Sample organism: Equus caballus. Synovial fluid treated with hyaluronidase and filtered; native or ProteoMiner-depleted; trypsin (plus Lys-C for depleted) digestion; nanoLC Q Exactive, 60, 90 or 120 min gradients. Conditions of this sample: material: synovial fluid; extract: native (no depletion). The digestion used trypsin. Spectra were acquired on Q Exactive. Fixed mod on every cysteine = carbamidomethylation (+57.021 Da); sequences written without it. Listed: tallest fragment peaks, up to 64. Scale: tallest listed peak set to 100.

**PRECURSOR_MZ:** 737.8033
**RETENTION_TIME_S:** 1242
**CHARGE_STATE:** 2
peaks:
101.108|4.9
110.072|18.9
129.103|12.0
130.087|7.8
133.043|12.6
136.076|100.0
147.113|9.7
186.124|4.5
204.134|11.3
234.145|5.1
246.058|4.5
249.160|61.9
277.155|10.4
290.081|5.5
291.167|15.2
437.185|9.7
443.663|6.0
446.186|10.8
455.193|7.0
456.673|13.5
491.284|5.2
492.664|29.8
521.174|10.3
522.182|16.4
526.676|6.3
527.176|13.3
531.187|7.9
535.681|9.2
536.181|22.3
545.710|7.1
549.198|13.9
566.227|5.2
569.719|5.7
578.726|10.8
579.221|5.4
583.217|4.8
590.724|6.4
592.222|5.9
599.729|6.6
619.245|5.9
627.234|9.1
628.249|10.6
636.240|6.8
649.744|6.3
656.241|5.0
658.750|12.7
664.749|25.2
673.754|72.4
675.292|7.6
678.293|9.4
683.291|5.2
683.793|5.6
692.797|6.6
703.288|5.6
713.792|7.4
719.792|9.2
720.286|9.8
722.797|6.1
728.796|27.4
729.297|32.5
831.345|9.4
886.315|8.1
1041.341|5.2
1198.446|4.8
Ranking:
1. YICEHQDSISGK plus a calcium ion in place of two protons (+37.947 Da), site not determined - very likely, 90%
Protein match: Albumin (ALB, P35747)
Matched peaks:
101.11	imm(K)
110.07	imm(H)
129.10	y1-H2O
130.09	y1-NH3
133.04	imm(C(cam))
136.08	imm(Y)
147.11	y1
186.12	y2-H2O
204.13	y2
249.16	a2
277.16	b2
290.08	int. CE
291.17	y3
437.19	b3
446.19	y8-H2O++
455.19	y8++
491.28	y5
492.66	b7++
527.18	b8-H2O++
536.18	b8++
566.23	b4
590.72	y10-H2O++
599.73	y10++
627.23	y6-NH3
636.24	b10++
656.24	b11-NH3++
664.75	b11++
675.29	a5
703.29	b5
728.80	prec-H2O++
729.30	prec-H2O++ isotope
831.35	b6
1198.45	y10